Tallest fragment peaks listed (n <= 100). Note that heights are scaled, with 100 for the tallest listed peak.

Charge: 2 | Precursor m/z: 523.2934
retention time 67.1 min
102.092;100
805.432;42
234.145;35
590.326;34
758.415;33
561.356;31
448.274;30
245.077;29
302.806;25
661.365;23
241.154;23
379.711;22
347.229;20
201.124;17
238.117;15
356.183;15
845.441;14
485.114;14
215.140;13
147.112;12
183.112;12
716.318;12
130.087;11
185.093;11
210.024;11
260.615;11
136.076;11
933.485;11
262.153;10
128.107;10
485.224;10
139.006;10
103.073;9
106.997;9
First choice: (fo)-VLDELTLSK
Probability: 0.85
Mods: formylation on the N-terminus | Molecular formula: C46H80N10O17 | Precursor error: +1.9 ppm | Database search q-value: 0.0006 | Order taken from the database: V1-L2
Matched peaks: 130.087 y1-NH3, 147.112 y1, 234.145 y2, 241.154 b2, 347.229 y3, 356.183 b3, 448.274 y4, 485.224 b4, 561.356 y5, 805.432 y7

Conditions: The study's record names Mus musculus and Rattus norvegicus. Recorded for this sample: genotype: T178B knockdown (shRNA); treatment: affinity purification with anti-PTPRS; method: Q Exactive HF-X, HCD top25. Enzyme: trypsin.